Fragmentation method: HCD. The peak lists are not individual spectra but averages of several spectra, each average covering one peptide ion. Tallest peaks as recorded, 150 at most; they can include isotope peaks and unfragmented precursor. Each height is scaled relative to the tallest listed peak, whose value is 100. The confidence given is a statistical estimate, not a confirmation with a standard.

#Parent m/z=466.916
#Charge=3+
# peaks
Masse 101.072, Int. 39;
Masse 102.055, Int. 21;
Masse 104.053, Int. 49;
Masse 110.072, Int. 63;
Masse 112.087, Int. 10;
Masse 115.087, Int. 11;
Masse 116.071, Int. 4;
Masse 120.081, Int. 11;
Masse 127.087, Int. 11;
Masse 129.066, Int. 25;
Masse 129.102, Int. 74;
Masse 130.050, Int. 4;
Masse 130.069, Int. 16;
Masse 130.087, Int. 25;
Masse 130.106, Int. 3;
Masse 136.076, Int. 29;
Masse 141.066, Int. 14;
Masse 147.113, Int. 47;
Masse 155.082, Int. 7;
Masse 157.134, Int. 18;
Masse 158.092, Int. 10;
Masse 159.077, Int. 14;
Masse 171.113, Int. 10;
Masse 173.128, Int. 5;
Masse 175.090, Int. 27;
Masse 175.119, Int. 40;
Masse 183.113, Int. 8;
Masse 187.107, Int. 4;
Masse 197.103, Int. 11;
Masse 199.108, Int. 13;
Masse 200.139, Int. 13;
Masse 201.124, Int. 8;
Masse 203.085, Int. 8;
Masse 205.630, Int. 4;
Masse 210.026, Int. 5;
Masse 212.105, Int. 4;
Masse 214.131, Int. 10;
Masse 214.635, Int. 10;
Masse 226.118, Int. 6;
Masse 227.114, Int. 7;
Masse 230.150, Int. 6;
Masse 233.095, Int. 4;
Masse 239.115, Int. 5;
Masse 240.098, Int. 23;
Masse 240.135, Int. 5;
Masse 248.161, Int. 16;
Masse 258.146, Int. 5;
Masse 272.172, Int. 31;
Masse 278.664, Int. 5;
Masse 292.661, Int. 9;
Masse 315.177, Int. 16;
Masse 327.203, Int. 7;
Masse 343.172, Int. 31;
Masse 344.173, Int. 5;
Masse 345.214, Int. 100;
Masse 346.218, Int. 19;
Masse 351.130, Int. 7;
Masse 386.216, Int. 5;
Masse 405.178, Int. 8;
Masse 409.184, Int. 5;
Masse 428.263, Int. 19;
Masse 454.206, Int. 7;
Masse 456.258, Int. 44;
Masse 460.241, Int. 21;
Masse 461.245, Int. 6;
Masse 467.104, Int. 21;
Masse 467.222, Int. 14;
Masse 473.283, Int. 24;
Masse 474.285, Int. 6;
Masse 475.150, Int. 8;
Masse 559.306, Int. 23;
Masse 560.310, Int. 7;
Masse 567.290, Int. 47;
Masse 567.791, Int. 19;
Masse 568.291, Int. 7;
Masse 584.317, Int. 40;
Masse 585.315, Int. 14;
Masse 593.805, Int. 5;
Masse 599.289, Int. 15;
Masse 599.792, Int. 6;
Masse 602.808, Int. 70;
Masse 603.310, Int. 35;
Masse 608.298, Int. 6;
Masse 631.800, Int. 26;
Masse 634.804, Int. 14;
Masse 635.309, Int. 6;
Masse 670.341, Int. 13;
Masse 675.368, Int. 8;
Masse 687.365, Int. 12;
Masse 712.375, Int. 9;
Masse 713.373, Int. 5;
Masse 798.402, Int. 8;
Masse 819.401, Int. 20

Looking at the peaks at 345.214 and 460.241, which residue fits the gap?
They sit 115.027 apart, and that matches aspartate (D) (residue mass 115.027).

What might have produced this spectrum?
GRELQQQVDPTK
Probability: 99%

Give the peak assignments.
101.07	Q immonium
102.06	E immonium
112.09	R-NH3 immonium
116.07	y2-NH3²⁺
129.10	y1-H2O
130.09	y1-NH3
147.11	y1
197.10	b2-NH3
214.13	b2
230.15	y2-H2O
248.16	y2
292.66	b5²⁺
315.18	a3
327.20	y3-H2O
343.17	b3
344.17	b3 isotope
345.21	y3
346.22	y3 isotope
428.26	a4
456.26	b4
460.24	y4
461.25	y4 isotope
559.31	y5
560.31	y5 isotope
567.29	b5-NH3
568.29	b5-NH3 isotope
584.32	b5
585.32	b5 isotope
670.34	y6-NH3
687.37	y6
712.38	b6
713.37	b6 isotope
798.40	y7-NH3

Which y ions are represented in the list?
y1, y2, y3, y4, y5 and y6.